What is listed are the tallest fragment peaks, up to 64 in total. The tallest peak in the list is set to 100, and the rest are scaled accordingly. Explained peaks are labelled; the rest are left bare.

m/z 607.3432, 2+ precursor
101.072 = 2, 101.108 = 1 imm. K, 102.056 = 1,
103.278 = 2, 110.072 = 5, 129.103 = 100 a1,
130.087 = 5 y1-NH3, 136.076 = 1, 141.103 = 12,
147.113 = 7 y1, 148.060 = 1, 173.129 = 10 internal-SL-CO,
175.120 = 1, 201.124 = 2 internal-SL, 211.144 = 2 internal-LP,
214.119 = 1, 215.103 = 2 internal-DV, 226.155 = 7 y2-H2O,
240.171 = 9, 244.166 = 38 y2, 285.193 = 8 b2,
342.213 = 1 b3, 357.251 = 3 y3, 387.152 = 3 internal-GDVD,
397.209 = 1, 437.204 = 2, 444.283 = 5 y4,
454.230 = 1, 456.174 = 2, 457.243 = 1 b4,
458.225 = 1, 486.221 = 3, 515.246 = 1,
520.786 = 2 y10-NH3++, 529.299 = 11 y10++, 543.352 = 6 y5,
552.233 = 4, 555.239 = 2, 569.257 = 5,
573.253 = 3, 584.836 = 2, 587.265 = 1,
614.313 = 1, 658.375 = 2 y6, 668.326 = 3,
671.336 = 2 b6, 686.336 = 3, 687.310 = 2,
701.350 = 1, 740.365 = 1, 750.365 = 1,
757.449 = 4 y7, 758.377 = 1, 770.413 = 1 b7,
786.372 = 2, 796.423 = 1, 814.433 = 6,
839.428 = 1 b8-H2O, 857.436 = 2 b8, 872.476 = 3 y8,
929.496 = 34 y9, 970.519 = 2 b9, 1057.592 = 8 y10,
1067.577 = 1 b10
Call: [Carbamidomethyl]-VKGDVDVSLPK [0.90]
Modified residues: carbamidomethylation on the N-terminus
Chemical formula: C53H92N14O18
Intensity explained: 76%
Source protein: Neuroblast differentiation-associated protein AHNAK (AHNAK, Q09666)

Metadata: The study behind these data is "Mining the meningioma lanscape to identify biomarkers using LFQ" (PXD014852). Taxon: Homo sapiens. Conditions of this sample: material: brain tumor tissue; clinical group: meningioma. Digestion enzyme: trypsin. Note that the data were acquired on Q Exactive with HCD fragmentation.